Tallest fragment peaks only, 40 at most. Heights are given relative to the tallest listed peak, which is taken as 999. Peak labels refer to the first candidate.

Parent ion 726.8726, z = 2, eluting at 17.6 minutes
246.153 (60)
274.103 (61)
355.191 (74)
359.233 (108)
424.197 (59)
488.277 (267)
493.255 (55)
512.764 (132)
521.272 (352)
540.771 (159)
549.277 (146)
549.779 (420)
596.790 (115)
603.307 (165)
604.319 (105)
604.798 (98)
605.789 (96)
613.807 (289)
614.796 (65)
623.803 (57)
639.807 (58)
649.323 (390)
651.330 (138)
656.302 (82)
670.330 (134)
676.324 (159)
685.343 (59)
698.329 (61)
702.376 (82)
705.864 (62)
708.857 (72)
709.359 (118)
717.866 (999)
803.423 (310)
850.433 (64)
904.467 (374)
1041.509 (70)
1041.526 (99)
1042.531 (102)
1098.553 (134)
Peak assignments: 246.153 y2 | 355.191 b3 | 488.277 y4 | 512.764 y9-NH3++ | 521.272 y9++ | 540.771 y10-H2O++ | 549.277 b5 | 549.779 y10++ | 603.307 y5 | 604.798 y11-H2O++ | 613.807 y11++ | 649.323 y12++ | 685.343 y6-NH3 | 702.376 y6 | 717.866 precursor-H2O++ | 803.423 y7 | 850.433 b8 | 904.467 y8 | 1041.526 y9 | 1042.531 y9 isotope | 1098.553 y10
Leading candidate: [Acetyl]-LAQGHTTVDELAR - 0.85
Modified residues: acetylation on the N-terminus
Calculated monoisotopic mass: 1451.7369 Da
Precursor mass error: -4.3 ppm
Intensity explained: 74%
Protein: Plectin (PLEC, Q15149)
Residues: 2809-2821

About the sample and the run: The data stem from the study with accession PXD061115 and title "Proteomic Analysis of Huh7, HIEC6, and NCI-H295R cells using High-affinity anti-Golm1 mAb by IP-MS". Sample from Homo sapiens. Sample details: strain: HIEC-6; treatment: control IgG pull-down; extract: immunoprecipitation. Digested with trypsin. Spectra from Bruker Daltonics timsTOF series.